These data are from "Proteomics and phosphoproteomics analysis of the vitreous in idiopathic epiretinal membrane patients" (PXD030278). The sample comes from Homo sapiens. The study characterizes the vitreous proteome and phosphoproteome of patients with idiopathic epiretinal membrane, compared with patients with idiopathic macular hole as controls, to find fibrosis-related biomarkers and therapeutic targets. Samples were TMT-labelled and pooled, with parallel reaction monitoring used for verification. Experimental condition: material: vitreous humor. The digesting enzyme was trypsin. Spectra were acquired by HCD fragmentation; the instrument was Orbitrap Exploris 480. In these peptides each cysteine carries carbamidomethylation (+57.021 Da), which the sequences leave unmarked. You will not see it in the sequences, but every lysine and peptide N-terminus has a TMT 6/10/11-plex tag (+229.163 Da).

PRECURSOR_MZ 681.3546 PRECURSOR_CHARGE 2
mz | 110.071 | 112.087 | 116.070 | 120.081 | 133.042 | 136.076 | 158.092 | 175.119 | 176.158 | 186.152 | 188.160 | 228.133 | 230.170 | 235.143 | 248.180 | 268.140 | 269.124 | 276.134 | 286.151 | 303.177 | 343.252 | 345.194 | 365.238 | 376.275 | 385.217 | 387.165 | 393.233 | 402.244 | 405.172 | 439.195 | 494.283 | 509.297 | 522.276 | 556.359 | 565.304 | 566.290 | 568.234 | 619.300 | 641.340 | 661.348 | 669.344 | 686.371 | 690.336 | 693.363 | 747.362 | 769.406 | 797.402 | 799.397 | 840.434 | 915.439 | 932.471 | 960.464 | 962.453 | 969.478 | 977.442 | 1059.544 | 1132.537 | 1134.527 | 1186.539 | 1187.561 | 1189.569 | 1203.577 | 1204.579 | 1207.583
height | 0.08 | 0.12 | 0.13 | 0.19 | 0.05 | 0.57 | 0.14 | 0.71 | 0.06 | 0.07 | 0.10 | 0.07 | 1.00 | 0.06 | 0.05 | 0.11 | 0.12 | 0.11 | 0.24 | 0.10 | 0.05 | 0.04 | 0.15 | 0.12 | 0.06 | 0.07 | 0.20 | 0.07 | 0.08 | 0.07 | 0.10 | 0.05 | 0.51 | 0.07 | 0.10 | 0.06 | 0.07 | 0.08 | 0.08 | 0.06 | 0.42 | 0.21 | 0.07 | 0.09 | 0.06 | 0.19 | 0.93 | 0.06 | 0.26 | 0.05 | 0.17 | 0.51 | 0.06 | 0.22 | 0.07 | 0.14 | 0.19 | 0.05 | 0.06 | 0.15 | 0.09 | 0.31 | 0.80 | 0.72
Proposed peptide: YEFQYVQR
Conf.: 0.99
Other possibilities: none
Calculated mass: 1360.6978 Da; Mass error: -2.3 ppm; Explained intensity: 61%; Backbone bonds with an ion: 7 of 7; Protein: C3 and PZP-like alpha-2-macroglobulin domain-containing protein 8 (CPAMD8, Q8IZJ3); Residues: 959-966; Taxon: Homo sapiens; Measured neutral mass: 1360.695 Da
Identified fragments: 112.087 immonium R-NH3 | 120.081 immonium F | 136.076 immonium Y | 158.092 y1-NH3 | 175.119 y1 | 228.133 int(VQ) | 230.170 intact tag | 276.134 int(FQ) | 286.151 y2-NH3 | 303.177 y2 | 365.238 a1 | 385.217 y3-NH3 | 393.233 b1 | 402.244 y3 | 439.195 int(FQY) | 494.283 a2 | 522.276 b2 | 565.304 y4 | 669.344 b3 | 693.363 y5 | 769.406 a4 | 797.402 b4 | 840.434 y6 | 932.471 a5 | 960.464 b5 | 969.478 y7